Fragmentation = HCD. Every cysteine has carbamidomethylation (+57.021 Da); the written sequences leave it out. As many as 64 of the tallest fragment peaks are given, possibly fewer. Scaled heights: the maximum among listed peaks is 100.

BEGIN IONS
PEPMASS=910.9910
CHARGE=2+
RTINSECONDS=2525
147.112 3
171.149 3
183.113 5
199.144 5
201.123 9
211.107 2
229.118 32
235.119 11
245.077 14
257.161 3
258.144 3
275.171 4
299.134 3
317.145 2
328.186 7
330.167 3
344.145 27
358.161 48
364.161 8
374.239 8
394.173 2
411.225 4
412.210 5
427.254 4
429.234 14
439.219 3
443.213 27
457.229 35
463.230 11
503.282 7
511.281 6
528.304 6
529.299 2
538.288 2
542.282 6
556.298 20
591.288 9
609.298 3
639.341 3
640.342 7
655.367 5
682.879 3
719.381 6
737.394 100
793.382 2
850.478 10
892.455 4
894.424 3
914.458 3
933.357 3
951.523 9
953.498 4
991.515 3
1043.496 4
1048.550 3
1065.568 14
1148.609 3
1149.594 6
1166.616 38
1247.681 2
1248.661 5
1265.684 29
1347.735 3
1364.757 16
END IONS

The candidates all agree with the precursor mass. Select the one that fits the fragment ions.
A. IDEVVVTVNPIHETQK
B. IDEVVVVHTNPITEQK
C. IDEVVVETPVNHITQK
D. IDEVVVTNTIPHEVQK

D, which is IDEVVVTNTIPHEVQK. Matched b and y ion counts: 12 for A, 11 for B, 11 for C and 18 for D.

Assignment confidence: 99%
Peak assignments:
y1	147.112
y2	275.171
y3	374.239
y4	503.282
y5	640.342
y6	737.394
y7	850.478
y8	951.523
y9	1065.568
y10	1166.616
y11	1265.684
y12	1364.757
y12 2+	682.879
b2	229.118
b3	358.161
b4	457.229
b5	556.298
b6	655.367
y2-H2O	257.161
y2-NH3	258.144
y6-H2O	719.381
y9-NH3	1048.550
y10-H2O	1148.609
y10-NH3	1149.594
y11-H2O	1247.681
y11-NH3	1248.661
y12-NH3	1347.735
b2-H2O	211.107
b4-H2O	439.219
b5-H2O	538.288
b9-H2O	953.498
a2	201.123
a3	330.167
a4	429.234
a5	528.304
internal VV-CO	171.149
internal VV	199.144
internal PH	235.119
internal DE	245.077
internal TNT-H2O	299.134
internal TNT	317.145
internal EVV	328.186
internal DEV	344.145
internal PHE	364.161
internal EVVV	427.254
internal DEVV	443.213
internal PHEV	463.230
internal PHEVQ	591.288